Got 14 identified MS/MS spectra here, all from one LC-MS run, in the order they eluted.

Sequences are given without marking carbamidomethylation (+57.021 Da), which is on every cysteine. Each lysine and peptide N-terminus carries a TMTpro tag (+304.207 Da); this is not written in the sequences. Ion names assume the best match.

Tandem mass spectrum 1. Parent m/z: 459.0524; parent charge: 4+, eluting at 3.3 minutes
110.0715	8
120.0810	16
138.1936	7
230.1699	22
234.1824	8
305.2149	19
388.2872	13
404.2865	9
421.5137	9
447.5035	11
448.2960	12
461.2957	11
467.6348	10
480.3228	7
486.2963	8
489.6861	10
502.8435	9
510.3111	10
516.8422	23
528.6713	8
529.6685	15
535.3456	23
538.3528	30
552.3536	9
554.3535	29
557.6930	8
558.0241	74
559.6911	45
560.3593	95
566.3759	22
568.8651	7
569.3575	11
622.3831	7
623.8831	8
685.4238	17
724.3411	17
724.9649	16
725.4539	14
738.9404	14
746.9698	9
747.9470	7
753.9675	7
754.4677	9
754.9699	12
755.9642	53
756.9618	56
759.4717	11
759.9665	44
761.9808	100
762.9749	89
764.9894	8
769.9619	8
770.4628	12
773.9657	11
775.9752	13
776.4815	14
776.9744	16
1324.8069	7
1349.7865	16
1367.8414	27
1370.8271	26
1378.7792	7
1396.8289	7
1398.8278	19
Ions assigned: {"538.35": "y2 +SK", "685.42": "y3 +F", "404.29": "b1 +V", "461.30": "b2 +G", "516.84": "b4-17^2", "566.38": "b5-17^2", "120.08": "immonium F", "305.21": "cleaved tag"}
Peptide call: VGRKVFSK
How sure: 90%
Calculated monoisotopic mass: 1832.1818 Da
Intensity explained: 12%
Protein's organism: Homo sapiens

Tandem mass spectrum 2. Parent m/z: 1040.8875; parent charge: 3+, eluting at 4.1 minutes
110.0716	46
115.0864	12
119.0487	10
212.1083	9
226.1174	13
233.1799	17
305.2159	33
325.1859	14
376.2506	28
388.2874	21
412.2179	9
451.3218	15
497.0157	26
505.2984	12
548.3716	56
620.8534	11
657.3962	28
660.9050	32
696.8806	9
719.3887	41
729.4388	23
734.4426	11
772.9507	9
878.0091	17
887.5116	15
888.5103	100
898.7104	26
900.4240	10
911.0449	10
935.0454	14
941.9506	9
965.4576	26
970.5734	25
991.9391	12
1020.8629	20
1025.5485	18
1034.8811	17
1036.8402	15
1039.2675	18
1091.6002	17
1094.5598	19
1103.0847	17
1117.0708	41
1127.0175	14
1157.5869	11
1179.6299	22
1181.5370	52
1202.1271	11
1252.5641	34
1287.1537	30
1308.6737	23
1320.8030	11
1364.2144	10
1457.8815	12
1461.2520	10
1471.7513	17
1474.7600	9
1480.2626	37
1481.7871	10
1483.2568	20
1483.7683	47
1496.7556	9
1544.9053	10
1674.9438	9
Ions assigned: {"451.32": "y1 +K", "548.37": "y2 +P", "734.44": "y4 +GE", "888.51": "y6 +PG", "1320.80": "y7 +K", "660.91": "y7^2", "1457.88": "y8 +H", "729.44": "y8^2", "1544.91": "y9 +S", "772.95": "y9^2", "935.05": "y12^2 +PQV", "970.57": "y13^2 +A", "1308.67": "y19^2", "376.25": "b1 +A", "505.30": "b2 +E", "719.39": "b4 +VD", "965.46": "b6 +MD", "1181.54": "b8 +TD", "1252.56": "b9 +A", "1117.07": "b15^2", "1287.15": "b19^2", "878.01": "y11-17^2", "1364.21": "y20-18^2", "1034.88": "precursor-18^3", "226.12": "int(PQ)", "325.19": "int(PQV)", "412.22": "int(PQVS)", "657.40": "int(SHK)", "110.07": "immonium H", "305.22": "cleaved tag"}
Peptide call: AEVDMDTDAPQVSHKPGGEPK
How sure: 99%
Calculated monoisotopic mass: 3119.6379 Da
Intensity explained: 59%
Protein's organism: Homo sapiens

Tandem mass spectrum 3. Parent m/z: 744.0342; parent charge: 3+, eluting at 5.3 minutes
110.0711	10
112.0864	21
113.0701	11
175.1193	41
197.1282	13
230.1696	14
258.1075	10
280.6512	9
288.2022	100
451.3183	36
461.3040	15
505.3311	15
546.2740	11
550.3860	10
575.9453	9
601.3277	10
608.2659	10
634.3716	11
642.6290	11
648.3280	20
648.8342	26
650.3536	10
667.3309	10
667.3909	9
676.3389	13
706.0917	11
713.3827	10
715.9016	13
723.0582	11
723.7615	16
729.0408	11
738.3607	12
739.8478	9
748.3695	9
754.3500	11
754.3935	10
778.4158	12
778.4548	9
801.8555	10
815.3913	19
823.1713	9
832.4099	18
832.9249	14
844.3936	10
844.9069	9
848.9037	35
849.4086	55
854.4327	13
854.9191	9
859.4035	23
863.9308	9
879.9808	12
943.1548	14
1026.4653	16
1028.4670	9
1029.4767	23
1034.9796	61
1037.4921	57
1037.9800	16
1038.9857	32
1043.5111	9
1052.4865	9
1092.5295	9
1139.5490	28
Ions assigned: {"175.12": "y1 +R", "288.20": "y2 +L", "601.33": "y5 +SPE", "1139.55": "y9", "648.33": "y10^2 +R", "848.90": "y14^2", "546.27": "b7^2", "676.34": "b9^2 +PY", "815.39": "b11^2 +FM", "667.33": "b9-18^2", "738.36": "precursor-17^3", "112.09": "immonium R-17", "648.83": "y10^2 iso1", "849.41": "y14^2 iso1"}
Peptide call: NDGSQERPYFMSPELR
How sure: 90%
Calculated monoisotopic mass: 2229.0809 Da
Intensity explained: 36%
Protein's organism: Homo sapiens

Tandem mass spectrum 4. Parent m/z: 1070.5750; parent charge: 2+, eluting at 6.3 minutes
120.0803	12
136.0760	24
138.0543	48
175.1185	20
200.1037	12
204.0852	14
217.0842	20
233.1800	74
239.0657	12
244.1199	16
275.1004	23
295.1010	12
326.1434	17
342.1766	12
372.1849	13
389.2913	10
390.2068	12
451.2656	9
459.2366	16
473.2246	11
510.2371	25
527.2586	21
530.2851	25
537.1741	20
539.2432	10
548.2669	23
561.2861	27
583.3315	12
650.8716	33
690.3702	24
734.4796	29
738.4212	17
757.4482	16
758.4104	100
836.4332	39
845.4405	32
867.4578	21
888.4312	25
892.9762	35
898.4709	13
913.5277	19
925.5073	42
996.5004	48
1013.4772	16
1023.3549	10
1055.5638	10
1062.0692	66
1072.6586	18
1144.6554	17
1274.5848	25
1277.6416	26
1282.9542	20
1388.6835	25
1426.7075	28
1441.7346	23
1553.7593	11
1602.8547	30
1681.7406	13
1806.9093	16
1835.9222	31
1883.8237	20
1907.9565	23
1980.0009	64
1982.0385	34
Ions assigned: {"175.12": "y1 +R", "451.27": "y3 +LY", "738.42": "y6 +ISS", "867.46": "y7 +E", "996.50": "y8 +E", "1274.58": "y10 +YD", "1144.66": "b4", "758.41": "b7^2 +EEI", "1602.85": "b8 +S", "845.44": "b9^2 +S", "836.43": "b9-18^2", "892.98": "b10-18^2", "1062.07": "precursor-17^2", "136.08": "immonium Y"}
Peptide call: EKYDEEISSLYR
How sure: 99%
Calculated monoisotopic mass: 2139.1345 Da
Intensity explained: 31%
Protein's organism: Homo sapiens

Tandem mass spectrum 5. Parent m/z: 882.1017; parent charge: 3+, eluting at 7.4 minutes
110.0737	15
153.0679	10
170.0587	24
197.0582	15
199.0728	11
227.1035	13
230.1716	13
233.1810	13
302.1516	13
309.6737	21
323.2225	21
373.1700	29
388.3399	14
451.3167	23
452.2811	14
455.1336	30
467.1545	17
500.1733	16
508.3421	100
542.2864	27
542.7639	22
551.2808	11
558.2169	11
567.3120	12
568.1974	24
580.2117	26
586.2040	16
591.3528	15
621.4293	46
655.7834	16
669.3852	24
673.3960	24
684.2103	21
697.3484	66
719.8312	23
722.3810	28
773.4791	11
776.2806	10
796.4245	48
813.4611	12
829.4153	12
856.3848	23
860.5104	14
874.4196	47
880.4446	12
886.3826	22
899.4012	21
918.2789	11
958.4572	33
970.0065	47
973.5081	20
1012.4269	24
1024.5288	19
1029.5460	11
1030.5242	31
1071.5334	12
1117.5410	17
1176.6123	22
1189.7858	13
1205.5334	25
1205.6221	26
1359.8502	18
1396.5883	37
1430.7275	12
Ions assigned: {"451.32": "y1 +K", "508.34": "y2 +G", "621.43": "y3 +L", "452.28": "b1 +F", "567.31": "b2 +D", "874.42": "b5 +YSG", "973.51": "b6 +V", "1030.52": "b7 +G", "1117.54": "b8 +S"}
Peptide call: FDYSGVGSSDGNSEESTLGK
How sure: 90%
Calculated monoisotopic mass: 2643.2797 Da
Intensity explained: 22%
Protein's organism: Homo sapiens

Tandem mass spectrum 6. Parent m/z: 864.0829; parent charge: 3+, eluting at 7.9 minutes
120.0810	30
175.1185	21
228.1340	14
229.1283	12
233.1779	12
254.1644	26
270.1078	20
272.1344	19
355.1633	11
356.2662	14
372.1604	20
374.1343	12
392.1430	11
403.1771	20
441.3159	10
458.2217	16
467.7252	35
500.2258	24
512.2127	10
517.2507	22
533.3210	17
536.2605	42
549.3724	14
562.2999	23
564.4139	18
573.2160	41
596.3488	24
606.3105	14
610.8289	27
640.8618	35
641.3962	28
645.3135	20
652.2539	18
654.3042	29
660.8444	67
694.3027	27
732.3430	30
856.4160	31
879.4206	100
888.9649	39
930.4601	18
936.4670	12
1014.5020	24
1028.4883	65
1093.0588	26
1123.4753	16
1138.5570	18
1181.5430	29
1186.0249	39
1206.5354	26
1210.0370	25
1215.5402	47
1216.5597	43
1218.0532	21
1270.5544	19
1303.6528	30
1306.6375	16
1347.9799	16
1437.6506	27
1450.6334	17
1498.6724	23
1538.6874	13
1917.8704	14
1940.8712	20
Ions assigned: {"175.12": "y1 +R", "517.25": "y4 +PMN", "645.31": "y5 +Q", "732.34": "y6 +S", "879.42": "y7 +F", "1123.48": "y9 +ED", "1270.55": "y10 +F", "1498.67": "y12 +VE", "660.84": "b10^2", "856.42": "b13^2 +FED", "272.13": "y2-17", "403.18": "y3-17", "500.23": "y4-17", "1303.65": "b10-17", "1028.49": "b16-18^2", "270.11": "int(PGD)", "374.13": "int(FED-18)", "392.14": "int(FED)", "120.08": "immonium F"}
Peptide call: SGFARPGDVEFEDFSQPMNR
How sure: 90%
Calculated monoisotopic mass: 2589.2243 Da
Intensity explained: 36%
Protein's organism: Homo sapiens

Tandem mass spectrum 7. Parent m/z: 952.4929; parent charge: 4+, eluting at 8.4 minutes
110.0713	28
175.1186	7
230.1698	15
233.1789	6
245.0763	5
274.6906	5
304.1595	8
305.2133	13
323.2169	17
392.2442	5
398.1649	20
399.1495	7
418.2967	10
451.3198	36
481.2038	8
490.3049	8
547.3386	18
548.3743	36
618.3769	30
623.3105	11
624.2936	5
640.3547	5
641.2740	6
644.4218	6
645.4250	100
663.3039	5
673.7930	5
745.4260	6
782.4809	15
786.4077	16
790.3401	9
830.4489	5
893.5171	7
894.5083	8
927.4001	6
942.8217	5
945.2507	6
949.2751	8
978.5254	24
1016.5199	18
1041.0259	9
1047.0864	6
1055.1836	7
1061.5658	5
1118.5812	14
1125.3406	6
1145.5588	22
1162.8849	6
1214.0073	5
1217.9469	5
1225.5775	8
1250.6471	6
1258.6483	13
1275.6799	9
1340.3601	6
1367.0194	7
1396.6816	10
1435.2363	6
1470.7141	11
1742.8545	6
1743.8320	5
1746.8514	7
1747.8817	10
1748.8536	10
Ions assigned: {"451.32": "y1 +K", "548.37": "y2 +P", "274.69": "y2^2", "645.43": "y3 +P", "323.22": "y3^2", "782.48": "y4 +H", "786.41": "y11^2", "418.30": "b1 +L", "547.34": "b2 +E", "618.38": "b3 +A", "830.45": "b5 +PD", "1016.52": "b7 +AD", "1145.56": "b8 +E", "1258.65": "b9 +L", "894.51": "b11^2 +PK", "1118.58": "b15^2", "893.52": "y5-17", "978.53": "b13-18^2", "1250.65": "b18-18^2", "245.08": "int(DE)", "398.16": "int(DPGQ)", "399.15": "int(PDAD)", "641.27": "int(PDADEL)", "110.07": "immonium H", "305.21": "cleaved tag"}
Peptide call: LEAPDADELPKGEFDPGQDTYQHPPK
How sure: 99%
Calculated monoisotopic mass: 3805.9621 Da
Intensity explained: 63%
Protein's organism: Homo sapiens

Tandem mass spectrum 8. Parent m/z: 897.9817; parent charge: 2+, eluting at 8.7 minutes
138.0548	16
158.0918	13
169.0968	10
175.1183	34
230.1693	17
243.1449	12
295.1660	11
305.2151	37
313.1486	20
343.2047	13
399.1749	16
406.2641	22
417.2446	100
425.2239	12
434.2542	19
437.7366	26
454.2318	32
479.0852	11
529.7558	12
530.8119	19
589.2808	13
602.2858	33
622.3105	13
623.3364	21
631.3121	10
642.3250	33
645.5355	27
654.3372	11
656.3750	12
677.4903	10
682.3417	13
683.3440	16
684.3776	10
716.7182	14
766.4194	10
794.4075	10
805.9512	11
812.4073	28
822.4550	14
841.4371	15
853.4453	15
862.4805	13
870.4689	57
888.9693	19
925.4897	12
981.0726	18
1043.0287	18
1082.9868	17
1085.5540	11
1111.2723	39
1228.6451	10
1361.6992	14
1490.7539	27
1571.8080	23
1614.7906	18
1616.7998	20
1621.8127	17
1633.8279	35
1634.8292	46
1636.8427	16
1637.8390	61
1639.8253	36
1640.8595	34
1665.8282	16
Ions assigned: {"175.12": "y1 +R", "417.24": "y3 +IE", "870.47": "y7", "1361.70": "y12", "434.25": "b1 +E", "654.34": "b3 +GY", "812.41": "b5 +SA", "925.49": "b6 +L", "158.09": "y1-17", "853.45": "y7-17", "406.26": "a1", "888.97": "precursor-18^2", "305.22": "cleaved tag"}
Peptide call: EGYSALPQLDIER
How sure: 99%
Calculated monoisotopic mass: 1793.9484 Da
Intensity explained: 28%
Protein's organism: Homo sapiens

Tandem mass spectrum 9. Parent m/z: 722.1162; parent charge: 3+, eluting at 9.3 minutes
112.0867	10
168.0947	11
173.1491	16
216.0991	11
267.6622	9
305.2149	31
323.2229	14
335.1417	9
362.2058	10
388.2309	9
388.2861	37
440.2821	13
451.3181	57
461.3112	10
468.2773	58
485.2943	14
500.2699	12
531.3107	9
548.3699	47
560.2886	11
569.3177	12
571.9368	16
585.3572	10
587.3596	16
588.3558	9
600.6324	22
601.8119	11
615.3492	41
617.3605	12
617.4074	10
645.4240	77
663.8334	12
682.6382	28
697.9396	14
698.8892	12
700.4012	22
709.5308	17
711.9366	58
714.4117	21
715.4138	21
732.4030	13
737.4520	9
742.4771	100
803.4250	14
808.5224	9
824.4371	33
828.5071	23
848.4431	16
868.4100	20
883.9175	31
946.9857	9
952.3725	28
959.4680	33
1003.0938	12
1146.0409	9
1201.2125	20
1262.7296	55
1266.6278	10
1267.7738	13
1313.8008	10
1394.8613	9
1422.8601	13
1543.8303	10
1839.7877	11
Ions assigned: {"451.32": "y1 +K", "548.37": "y2 +P", "645.42": "y3 +P", "742.48": "y4 +P", "468.28": "b1 +Y", "615.35": "b2 +F", "714.41": "b3 +V", "1422.86": "b6 +LYK", "711.94": "b6^2", "440.28": "a1", "1394.86": "a6", "808.52": "int(VLYK)", "305.21": "cleaved tag"}
Peptide call: YFVLYKPPPK
How sure: 99%
Calculated monoisotopic mass: 2163.3278 Da
Intensity explained: 40%
Protein's organism: Homo sapiens

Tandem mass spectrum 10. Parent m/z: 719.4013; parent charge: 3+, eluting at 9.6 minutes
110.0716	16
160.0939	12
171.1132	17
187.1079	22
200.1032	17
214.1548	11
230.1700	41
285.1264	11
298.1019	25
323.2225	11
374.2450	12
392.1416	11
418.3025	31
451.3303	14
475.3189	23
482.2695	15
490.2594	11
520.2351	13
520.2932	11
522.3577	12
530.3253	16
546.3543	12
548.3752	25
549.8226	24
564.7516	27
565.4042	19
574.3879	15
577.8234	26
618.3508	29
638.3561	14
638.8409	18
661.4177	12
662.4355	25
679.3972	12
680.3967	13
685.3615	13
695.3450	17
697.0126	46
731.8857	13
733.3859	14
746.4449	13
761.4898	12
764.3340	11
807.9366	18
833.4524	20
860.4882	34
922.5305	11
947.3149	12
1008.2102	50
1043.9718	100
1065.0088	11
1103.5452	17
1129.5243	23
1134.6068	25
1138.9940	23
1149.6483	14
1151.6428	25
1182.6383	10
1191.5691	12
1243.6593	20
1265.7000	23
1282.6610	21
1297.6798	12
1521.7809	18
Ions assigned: {"1297.68": "y11", "418.30": "b1 +I", "546.35": "b2 +Q", "746.44": "b4 +AE", "577.82": "b8^2", "1521.78": "y13-18", "1265.70": "b9-18", "110.07": "immonium H"}
Peptide call: IQAEISAHELTLEELR
How sure: 90%
Calculated monoisotopic mass: 2155.1809 Da
Intensity explained: 12%
Protein's organism: Homo sapiens

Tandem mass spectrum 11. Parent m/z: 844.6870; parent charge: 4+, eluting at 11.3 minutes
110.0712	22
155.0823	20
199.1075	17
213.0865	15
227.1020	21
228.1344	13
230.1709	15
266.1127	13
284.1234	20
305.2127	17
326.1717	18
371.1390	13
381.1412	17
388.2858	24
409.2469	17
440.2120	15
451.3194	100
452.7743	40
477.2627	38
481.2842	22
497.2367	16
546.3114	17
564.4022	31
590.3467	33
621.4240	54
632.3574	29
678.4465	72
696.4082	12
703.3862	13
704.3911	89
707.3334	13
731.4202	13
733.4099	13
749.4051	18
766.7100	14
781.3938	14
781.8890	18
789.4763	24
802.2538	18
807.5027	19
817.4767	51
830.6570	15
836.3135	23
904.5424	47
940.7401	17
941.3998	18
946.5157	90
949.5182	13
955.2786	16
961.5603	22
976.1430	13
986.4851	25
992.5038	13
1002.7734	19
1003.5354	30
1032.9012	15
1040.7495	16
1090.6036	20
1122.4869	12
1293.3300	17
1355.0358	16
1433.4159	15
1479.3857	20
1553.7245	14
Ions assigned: {"451.32": "y1 +K", "564.40": "y2 +L", "621.42": "y3 +G", "678.45": "y4 +G", "904.54": "y6 +PE", "452.77": "y6^2", "961.56": "y7 +G", "481.28": "y7^2", "1090.60": "y8 +E", "477.26": "b2 +GD", "590.35": "b3 +I", "704.39": "b4 +N", "817.48": "b5 +I", "946.52": "b6 +E", "1003.54": "b7 +G", "789.48": "y5-18", "155.08": "int(GP)", "199.11": "int(PE-28)", "213.09": "int(PD)", "227.10": "int(PE)", "228.13": "int(IN)", "266.11": "int(EGP-18)", "284.12": "int(EGP)", "326.17": "int(PDL)", "440.21": "int(PDLN)", "305.21": "cleaved tag"}
Peptide call: GDINIEGPSM[Oxidation]NIEGPDLNVEGPEGGLK
How sure: 99%
Calculated monoisotopic mass: 3374.7161 Da
Intensity explained: 60%
Protein's organism: Homo sapiens

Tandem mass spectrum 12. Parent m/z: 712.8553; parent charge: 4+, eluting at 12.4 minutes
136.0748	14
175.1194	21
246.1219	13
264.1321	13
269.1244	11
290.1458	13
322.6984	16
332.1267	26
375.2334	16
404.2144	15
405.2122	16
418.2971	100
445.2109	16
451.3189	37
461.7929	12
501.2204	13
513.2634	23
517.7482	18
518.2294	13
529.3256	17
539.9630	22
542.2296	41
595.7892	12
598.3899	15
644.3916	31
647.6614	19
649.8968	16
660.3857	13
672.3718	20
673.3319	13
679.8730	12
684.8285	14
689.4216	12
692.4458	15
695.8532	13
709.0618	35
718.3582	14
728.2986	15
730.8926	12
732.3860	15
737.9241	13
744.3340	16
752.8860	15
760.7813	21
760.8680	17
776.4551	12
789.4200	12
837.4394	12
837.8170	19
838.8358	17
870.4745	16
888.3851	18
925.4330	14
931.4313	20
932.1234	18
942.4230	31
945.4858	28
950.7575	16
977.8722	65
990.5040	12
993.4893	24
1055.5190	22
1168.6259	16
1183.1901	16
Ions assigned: {"175.12": "y1 +R", "290.15": "y2 +D", "542.23": "y4 +HD", "728.30": "y6 +AD", "942.42": "y8 +LT", "1055.52": "y9 +L", "418.30": "b1 +L", "644.39": "b3 +PE", "945.49": "b6 +ADD", "1168.63": "b8-18", "332.13": "int(PSM[Oxidation])", "405.21": "int(IQY)", "445.21": "int(PSM[Oxidation]L)", "136.07": "immonium Y"}
Peptide call: LPEADDIQYPSM[Oxidation]LLLTADHDDR
How sure: 90%
Calculated monoisotopic mass: 2847.3921 Da
Intensity explained: 31%
Protein's organism: Homo sapiens

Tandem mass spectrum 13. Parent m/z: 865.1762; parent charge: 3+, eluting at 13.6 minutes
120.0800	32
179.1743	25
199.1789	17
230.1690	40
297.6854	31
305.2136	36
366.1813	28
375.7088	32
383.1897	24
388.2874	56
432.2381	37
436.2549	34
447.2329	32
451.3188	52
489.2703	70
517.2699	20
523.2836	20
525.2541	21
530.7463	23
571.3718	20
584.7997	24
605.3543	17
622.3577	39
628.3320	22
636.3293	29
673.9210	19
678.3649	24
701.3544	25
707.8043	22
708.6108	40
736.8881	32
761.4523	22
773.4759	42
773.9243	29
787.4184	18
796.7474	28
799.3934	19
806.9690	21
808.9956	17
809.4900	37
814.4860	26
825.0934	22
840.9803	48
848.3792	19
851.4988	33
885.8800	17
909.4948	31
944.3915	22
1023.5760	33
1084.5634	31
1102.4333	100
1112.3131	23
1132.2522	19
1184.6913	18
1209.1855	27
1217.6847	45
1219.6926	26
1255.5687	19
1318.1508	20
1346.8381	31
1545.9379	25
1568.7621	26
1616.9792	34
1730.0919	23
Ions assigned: {"451.32": "y1 +K", "571.37": "y7^2", "1545.94": "y11", "773.48": "y11^2", "1616.98": "y12 +A", "809.00": "y12^2", "436.25": "b1 +M", "523.28": "b2 +S", "622.36": "b3 +V", "1023.58": "b16^2", "120.08": "immonium F", "305.21": "cleaved tag"}
Peptide call: MSVQNLATVFGPNILRPK
How sure: 99%
Calculated monoisotopic mass: 2592.5071 Da
Intensity explained: 20%
Protein's organism: Homo sapiens

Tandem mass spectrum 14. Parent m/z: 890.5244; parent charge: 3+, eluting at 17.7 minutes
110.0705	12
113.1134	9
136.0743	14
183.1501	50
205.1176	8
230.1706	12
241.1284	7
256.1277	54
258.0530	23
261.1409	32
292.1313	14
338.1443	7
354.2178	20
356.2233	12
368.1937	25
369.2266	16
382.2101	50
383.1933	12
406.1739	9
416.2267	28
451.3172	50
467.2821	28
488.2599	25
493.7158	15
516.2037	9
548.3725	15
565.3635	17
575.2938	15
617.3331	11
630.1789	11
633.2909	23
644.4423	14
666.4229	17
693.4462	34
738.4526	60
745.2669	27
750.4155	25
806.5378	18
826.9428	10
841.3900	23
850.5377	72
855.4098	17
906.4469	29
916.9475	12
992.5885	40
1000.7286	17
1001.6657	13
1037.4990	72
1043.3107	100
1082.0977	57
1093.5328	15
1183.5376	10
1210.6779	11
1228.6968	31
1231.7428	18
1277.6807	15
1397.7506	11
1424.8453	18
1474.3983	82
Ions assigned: {"451.32": "y1 +K", "693.45": "y3 +EL", "806.54": "y4 +L", "1228.70": "y7 +YQM", "565.36": "b2 +IF", "666.42": "b3 +T", "850.54": "b5 +AL", "1231.74": "b9", "1210.68": "y7-18", "1424.85": "b11-17", "136.07": "immonium Y"}
Peptide call: IFTALPLGNPIYQMLELK
How sure: 90%
Calculated monoisotopic mass: 2668.5523 Da
Intensity explained: 20%
Protein's organism: Homo sapiens

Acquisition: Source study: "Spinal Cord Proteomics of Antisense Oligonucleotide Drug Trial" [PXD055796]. Sampled organism(s): Homo sapiens. Protease: trypsin. Instrument and fragmentation method: Orbitrap Astral, HCD.